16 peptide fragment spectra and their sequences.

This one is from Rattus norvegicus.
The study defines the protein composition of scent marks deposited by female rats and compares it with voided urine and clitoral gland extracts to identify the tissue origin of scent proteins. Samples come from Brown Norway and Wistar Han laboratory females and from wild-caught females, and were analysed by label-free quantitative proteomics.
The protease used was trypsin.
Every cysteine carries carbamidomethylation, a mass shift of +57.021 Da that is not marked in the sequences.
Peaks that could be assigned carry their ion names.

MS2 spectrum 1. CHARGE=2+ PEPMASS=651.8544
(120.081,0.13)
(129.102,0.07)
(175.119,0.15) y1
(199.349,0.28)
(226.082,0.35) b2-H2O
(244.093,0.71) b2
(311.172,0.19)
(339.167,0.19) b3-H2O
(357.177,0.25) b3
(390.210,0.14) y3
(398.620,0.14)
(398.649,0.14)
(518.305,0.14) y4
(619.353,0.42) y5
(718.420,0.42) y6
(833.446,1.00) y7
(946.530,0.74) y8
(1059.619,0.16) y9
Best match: ENIIDVTKTNR (confidence 99%)
Modified residues: none
Bonds covered: 8 of 10
Protein's organism: Rattus norvegicus

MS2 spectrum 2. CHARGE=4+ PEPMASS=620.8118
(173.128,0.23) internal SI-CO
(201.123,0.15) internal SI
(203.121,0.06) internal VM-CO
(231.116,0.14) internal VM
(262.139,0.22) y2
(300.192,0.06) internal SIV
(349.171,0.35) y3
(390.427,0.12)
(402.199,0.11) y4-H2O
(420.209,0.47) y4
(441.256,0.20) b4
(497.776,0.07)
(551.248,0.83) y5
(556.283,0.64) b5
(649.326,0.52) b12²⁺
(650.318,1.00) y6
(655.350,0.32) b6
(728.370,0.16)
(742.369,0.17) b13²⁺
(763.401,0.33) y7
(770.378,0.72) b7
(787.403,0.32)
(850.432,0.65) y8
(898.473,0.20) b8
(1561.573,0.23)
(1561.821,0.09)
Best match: RGNLDVDKLNGDWFSIVMASDK (confidence 99%)
Modified residues: none
Bonds covered: 14 of 21

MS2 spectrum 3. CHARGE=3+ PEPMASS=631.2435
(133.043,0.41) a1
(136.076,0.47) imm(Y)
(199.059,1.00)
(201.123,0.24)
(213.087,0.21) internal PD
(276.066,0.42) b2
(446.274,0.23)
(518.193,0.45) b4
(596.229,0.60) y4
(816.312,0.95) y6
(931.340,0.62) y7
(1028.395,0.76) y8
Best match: CDLEVSCPDGYTCCR (confidence 90%)
Modified residues: only the fixed ones
Bonds covered: 6 of 14
Protein's organism: Rattus norvegicus

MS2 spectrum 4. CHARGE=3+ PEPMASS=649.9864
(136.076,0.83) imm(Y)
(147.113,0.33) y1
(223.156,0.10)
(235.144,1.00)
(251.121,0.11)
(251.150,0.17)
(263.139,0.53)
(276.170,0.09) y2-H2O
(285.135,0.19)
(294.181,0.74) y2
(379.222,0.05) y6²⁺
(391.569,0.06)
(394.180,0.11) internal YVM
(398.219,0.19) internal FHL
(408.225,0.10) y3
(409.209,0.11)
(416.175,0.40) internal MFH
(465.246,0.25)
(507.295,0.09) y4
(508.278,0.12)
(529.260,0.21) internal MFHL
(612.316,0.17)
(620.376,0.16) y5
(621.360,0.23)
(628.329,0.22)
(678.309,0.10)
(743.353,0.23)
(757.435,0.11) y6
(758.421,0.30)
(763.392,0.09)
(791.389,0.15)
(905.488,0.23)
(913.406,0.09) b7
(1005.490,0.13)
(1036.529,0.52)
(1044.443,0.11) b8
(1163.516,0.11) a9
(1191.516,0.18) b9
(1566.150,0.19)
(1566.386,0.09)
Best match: TDYDRYVMFHLVNFK (confidence 99%)
Modified residues: none
Bonds covered: 8 of 14

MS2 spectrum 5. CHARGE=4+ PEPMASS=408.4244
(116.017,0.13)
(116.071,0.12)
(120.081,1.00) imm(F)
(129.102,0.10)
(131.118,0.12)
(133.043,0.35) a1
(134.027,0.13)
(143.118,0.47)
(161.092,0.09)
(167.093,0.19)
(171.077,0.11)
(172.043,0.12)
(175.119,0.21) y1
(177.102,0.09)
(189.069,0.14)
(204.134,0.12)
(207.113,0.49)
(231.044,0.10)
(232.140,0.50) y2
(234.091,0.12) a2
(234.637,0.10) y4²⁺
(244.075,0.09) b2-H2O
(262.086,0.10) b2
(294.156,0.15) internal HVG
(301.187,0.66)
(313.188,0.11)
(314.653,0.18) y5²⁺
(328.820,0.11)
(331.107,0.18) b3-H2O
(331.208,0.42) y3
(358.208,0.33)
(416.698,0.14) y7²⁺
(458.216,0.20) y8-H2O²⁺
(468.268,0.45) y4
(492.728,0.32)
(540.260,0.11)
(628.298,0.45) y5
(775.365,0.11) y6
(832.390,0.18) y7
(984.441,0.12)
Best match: CTSFDSTGFCHVGR (confidence 99%)
Modified residues: only the fixed ones
Bonds covered: 8 of 13
Protein's organism: Rattus norvegicus

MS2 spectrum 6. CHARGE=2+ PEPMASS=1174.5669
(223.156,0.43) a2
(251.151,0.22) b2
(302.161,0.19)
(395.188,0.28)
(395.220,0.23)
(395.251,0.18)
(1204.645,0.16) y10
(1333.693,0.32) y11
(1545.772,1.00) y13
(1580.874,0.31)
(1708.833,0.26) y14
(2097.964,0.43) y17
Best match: HICQTYPDEICAWVVVTTR (confidence 90%)
Modified residues: only the fixed ones
Bonds covered: 5 of 18

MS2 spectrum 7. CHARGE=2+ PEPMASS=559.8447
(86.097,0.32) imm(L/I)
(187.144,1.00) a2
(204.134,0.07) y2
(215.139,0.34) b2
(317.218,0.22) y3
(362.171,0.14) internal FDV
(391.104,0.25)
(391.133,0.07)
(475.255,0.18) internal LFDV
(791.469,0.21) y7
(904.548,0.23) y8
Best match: TLLFDVILGK (confidence 90%)
Modified residues: none
Bonds covered: 4 of 9
Protein's organism: Rattus norvegicus

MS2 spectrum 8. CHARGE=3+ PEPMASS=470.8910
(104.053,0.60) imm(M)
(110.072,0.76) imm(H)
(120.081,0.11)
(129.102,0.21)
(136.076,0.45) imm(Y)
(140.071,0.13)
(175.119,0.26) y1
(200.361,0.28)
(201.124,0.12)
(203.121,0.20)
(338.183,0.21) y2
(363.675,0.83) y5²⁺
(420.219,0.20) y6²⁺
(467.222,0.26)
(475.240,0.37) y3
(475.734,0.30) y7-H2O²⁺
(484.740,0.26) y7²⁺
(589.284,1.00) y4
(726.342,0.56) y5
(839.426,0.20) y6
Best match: (pyro)-QTMVELHNHYR (confidence 99%)
Modified residues: cyclisation to pyroglutamate on the N-terminus
Bonds covered: 7 of 10
Protein's organism: Rattus norvegicus

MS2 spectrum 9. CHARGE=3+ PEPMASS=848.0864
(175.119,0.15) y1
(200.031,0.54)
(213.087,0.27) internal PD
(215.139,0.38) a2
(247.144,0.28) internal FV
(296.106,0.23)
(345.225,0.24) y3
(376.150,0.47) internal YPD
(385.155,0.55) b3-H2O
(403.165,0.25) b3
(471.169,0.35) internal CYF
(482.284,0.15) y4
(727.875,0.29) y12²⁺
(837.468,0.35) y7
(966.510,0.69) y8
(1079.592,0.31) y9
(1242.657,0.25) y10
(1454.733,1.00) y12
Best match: EICYFVLYPDYIEQNIHAVR (confidence 90%)
Modified residues: only the fixed ones
Bonds covered: 9 of 19
Protein's organism: Rattus norvegicus

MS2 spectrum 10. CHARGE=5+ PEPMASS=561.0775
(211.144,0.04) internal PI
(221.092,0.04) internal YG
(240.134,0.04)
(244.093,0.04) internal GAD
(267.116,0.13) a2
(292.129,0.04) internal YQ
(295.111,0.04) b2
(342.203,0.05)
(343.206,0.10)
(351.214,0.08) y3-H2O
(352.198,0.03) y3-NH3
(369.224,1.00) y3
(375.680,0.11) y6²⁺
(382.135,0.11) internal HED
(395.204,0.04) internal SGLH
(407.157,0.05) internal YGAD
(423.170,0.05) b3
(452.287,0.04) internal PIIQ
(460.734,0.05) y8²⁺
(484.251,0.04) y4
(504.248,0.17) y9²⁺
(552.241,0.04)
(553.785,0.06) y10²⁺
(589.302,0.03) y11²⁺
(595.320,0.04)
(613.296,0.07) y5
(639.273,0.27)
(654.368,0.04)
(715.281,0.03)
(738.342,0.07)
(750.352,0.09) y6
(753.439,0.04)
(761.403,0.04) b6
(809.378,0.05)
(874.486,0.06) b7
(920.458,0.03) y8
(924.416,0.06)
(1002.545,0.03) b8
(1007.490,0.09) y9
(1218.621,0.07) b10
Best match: MYQKPIIQSEYGADAVSGLHEDPPR (confidence 99%)
Modified residues: none
Bonds covered: 14 of 24
Protein's organism: Rattus norvegicus

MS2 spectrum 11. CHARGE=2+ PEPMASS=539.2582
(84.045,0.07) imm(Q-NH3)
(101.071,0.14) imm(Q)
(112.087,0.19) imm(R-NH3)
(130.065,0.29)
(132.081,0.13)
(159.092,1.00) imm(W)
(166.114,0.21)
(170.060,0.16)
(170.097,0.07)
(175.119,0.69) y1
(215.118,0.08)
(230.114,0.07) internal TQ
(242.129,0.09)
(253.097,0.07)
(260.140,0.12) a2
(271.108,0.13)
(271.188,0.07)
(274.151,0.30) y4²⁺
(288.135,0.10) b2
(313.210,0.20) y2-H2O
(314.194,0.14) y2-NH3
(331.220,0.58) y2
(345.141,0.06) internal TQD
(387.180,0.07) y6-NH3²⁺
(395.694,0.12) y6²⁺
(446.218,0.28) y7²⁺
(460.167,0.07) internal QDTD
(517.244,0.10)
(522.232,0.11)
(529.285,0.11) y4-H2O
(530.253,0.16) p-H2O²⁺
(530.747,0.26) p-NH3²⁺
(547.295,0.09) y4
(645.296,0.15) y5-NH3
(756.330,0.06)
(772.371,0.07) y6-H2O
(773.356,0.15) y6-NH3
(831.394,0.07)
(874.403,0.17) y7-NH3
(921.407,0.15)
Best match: WTQDTDRR (confidence 99%)
Modified residues: none
Bonds covered: 5 of 7
Protein's organism: Rattus norvegicus

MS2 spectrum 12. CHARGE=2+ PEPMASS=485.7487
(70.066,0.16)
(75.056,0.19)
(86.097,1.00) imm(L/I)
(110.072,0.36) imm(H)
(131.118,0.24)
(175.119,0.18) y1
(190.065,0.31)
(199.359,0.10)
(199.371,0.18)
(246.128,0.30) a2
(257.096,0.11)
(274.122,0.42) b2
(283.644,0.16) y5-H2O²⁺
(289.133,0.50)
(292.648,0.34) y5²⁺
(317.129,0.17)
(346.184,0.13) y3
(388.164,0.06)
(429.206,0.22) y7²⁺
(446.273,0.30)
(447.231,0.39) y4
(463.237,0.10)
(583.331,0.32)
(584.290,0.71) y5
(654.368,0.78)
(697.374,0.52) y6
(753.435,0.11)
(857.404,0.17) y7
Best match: ICIHTNGR (confidence 99%)
Modified residues: only the fixed ones
Bonds covered: 6 of 7

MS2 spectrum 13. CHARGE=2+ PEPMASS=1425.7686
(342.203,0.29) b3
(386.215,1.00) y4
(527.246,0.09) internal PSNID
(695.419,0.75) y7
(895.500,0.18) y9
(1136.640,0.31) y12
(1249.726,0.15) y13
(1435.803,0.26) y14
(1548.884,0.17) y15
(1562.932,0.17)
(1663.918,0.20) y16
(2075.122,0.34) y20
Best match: LLDLYGTPSNIDIWLGAIAEPLVPGGR (confidence 90%)
Modified residues: none
Bonds covered: 10 of 26
Protein's organism: Rattus norvegicus

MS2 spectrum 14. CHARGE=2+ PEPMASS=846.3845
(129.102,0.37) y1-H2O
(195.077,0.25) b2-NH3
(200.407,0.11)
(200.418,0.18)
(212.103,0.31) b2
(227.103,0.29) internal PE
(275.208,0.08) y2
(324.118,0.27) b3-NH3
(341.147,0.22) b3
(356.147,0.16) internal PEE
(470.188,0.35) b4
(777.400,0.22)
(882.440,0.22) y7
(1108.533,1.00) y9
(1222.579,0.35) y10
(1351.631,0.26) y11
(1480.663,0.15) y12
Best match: NPEENPEAMEEFKK (confidence 90%)
Modified residues: none
Bonds covered: 6 of 13
Protein's organism: Rattus norvegicus

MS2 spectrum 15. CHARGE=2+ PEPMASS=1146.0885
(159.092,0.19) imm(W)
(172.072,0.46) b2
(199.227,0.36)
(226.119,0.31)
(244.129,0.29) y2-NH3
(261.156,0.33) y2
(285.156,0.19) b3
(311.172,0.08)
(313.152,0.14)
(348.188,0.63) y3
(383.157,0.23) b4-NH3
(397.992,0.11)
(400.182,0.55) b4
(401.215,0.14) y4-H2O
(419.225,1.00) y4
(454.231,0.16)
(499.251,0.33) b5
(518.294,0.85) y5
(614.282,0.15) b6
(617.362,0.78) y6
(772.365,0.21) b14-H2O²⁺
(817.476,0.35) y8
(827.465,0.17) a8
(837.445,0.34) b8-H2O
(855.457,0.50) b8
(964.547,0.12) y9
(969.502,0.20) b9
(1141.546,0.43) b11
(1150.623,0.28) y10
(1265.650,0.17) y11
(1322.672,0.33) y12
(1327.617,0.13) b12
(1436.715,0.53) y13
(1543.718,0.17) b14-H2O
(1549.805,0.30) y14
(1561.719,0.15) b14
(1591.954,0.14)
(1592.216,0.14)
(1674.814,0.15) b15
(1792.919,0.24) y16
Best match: GNLDVDKLNGDWFSIVVASNK (confidence 99%)
Modified residues: none
Bonds covered: 18 of 20

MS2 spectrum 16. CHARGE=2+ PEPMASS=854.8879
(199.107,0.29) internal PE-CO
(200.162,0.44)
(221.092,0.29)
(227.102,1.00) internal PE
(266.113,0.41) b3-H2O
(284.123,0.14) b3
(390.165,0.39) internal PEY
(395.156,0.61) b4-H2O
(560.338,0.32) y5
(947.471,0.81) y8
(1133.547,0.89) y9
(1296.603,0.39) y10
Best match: EGPEYWEEETQIAK (confidence 90%)
Modified residues: none
Bonds covered: 5 of 13